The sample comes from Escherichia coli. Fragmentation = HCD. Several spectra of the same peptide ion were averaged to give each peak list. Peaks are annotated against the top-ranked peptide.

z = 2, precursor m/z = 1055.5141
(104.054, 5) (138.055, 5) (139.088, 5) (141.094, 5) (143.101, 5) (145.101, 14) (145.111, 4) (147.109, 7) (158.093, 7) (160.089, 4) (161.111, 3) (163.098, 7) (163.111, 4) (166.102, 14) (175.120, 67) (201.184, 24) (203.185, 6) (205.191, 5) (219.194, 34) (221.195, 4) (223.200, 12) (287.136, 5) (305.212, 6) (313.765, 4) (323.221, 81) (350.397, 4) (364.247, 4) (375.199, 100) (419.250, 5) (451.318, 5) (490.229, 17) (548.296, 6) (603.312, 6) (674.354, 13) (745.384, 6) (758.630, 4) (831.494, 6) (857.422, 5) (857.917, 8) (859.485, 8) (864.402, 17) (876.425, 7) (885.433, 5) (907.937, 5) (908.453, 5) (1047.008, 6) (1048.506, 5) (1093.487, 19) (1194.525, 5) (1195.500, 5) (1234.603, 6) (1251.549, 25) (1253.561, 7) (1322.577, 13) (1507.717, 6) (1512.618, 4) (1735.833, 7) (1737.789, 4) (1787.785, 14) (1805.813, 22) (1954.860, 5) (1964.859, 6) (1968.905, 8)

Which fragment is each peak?
175.12: y1 | 375.20: y3 | 490.23: y4 | 603.31: y5 | 674.35: y6 | 745.38: y7 | 876.43: y8 | 1093.49: y10 | 1194.53: y11 | 1251.55: y12 | 1322.58: y13 | 859.49: b6 | 1234.60: b10 | 1507.72: b13 | 1735.83: b15 | 158.09: y1-NH3 | 287.14: y2-NH3 | 831.49: a6 | 1047.01: prec-NH3²⁺ | 104.05: Imm-M | 305.21: whole tag

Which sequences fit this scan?
(itraq8)-Q(pyro)AITSAGTGC(cam)MAALDAER
Probability correct: 99%

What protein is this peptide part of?
Thioredoxin reductase (trxB, P0A9P4), residues 295 to 312.